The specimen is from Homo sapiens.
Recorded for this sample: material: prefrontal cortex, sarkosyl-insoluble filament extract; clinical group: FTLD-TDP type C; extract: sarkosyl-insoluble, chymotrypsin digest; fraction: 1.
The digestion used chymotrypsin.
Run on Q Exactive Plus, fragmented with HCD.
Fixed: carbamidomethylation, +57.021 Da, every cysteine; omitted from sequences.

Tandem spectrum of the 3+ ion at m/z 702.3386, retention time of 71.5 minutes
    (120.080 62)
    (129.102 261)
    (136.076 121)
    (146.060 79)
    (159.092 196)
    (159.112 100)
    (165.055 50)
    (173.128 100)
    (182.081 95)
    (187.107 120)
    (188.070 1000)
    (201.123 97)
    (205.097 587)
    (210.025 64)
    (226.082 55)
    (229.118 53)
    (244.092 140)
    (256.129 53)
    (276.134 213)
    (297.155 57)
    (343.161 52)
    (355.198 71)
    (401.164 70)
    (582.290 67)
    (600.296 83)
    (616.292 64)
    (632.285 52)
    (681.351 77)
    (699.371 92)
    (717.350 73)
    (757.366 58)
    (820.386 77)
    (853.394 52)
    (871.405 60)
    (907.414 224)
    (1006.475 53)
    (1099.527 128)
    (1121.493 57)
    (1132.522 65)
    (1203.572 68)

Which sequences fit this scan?
ENVKEVDGLDVSKEGTEAW
Estimated confidence: almost certain, 99%

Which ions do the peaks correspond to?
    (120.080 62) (?)
    (129.102 261) (?)
    (136.076 121) (?)
    (146.060 79) (?)
    (159.092 196) (imm(W))
    (159.112 100) (internal VS-CO)
    (165.055 50) (?)
    (173.128 100) (?)
    (182.081 95) (?)
    (187.107 120) (internal VS)
    (188.070 1000) (?)
    (201.123 97) (internal EV-CO)
    (205.097 587) (y1)
    (210.025 64) (?)
    (226.082 55) (b2-H2O)
    (229.118 53) (internal EV)
    (244.092 140) (b2)
    (256.129 53) (?)
    (276.134 213) (y2)
    (297.155 57) (?)
    (343.161 52) (b3)
    (355.198 71) (?)
    (401.164 70) (internal EVDG)
    (582.290 67) (b5-H2O)
    (600.296 83) (b5)
    (616.292 64) (?)
    (632.285 52) (?)
    (681.351 77) (b6-H2O)
    (699.371 92) (b6)
    (717.350 73) (?)
    (757.366 58) (?)
    (820.386 77) (y7)
    (853.394 52) (b8-H2O)
    (871.405 60) (b8)
    (907.414 224) (y8)
    (1006.475 53) (y9)
    (1099.527 128) (b10)
    (1121.493 57) (y10)
    (1132.522 65) (?)
    (1203.572 68) (?)

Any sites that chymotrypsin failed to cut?
1 altogether: after L9.